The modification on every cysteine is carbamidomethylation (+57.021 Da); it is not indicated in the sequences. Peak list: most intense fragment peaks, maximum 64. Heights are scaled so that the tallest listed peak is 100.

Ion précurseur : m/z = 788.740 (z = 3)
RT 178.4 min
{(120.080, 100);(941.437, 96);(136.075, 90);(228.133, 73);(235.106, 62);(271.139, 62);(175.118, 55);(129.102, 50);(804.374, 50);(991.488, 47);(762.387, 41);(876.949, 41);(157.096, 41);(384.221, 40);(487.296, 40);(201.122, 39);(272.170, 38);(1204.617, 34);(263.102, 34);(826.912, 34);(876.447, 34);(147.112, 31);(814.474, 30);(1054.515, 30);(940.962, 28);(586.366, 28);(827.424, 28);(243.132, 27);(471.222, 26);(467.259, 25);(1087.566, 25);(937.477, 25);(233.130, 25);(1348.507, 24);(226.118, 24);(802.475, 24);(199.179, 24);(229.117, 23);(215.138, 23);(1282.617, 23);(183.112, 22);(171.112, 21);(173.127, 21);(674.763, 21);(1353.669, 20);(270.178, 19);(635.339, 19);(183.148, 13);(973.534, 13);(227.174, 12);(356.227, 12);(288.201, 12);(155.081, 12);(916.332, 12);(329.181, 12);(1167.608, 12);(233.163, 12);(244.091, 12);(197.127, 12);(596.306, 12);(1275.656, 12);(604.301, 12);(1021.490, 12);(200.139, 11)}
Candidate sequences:
  (+42.01)-LNLTEVEGLADLIHAETEAQR (99%)
Modifications: acetylation on the N-terminus | Molecular formula: C101H166N28O37 | Monoisotopic mass: 2363.1969 Da | Cleavages seen: 13 of 20 | Protein: 5-taurinomethyluridine-[tRNA] synthase subunit GTPB3, mitochondrial (GTPBP3, Q969Y2) | Precursor neutral mass: 2363.198 Da
Identified fragments: y1 175.12, int(NLT) 329.18, y8^2 471.22, y5 604.30, y14^2 762.39, y7 804.37, y15^2 826.91, y16^2 876.45, y16^2+i 876.95, y17^2 940.96, y8 941.44, y18^2 991.49, y9 1054.52, y10 1167.61, y11 1282.62, y12 1353.67

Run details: The sample material stems from Homo sapiens. The sample: run type: fraction series; strain: HEK293; material: cells; dose: 1 mg peptide; fraction: 01. The digesting enzyme was trypsin. Note that fragmentation was by HCD.